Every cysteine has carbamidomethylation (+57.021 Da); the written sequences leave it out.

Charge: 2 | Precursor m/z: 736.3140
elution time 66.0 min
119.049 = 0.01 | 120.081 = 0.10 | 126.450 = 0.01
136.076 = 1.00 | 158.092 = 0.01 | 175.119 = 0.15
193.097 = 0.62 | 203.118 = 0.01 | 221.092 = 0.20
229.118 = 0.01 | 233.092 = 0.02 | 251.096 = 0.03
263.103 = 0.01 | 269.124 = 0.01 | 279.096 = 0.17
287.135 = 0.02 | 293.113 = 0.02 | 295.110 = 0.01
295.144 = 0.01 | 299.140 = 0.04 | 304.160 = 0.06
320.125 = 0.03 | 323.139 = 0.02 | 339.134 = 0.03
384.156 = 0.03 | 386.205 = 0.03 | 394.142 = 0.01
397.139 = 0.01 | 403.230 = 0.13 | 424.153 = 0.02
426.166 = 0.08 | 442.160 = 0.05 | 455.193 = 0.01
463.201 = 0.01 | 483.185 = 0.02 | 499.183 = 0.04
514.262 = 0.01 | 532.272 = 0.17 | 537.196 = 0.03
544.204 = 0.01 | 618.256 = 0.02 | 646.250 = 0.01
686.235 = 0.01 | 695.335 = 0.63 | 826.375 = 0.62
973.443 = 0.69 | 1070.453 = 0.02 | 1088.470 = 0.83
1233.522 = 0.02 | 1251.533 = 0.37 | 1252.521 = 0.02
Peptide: GYYDFMYEVER (confident)
Modifications: none | Formula: C68H90N14O21S | Explained intensity: 95% | Bonds covered: 9 of 10 | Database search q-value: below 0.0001 | Protein: Eukaryotic translation initiation factor 3 subunit I (TIF34, A0A8S9A240) | Residues: 320-330 | Precursor neutral mass: 1470.613 Da | Residues the ladder does not order: G1-Y2
Peak identities: 120.08 imm(F); 136.08 imm(Y); 158.09 y1-NH3; 175.12 y1; 193.10 a2; 221.09 b2; 229.12 internal EV; 263.10 internal DF; 279.10 internal YD; 287.14 y2-NH3; 293.11 internal YE; 295.11 internal MY; 304.16 y2; 384.16 b3; 386.21 y3-NH3; 394.14 internal DFM; 403.23 y3; 424.15 internal MYE; 426.17 internal YDF; 442.16 internal YYD; 499.18 b4; 514.26 y4-H2O; 532.27 y4; 618.26 a5; 646.25 b5; 695.34 y5; 826.38 y6; 973.44 y7; 1070.45 y8-H2O; 1088.47 y8; 1233.52 y9-H2O; 1251.53 y9

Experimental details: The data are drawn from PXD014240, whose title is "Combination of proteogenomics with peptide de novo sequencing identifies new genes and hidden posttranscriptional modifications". Organism(s): Sordaria macrospora. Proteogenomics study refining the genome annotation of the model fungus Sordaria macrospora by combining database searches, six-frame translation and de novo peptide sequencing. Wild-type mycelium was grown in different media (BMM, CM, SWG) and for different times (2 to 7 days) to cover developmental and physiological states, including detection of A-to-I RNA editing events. Recorded for this sample: strain: R19027 (wild type); genotype: wild type; genome: PRJNA391581; material: mycelium; time: 7 days; medium: BMM liquid medium; method: trypsin digestion, pH 8. For digestion, trypsin was used.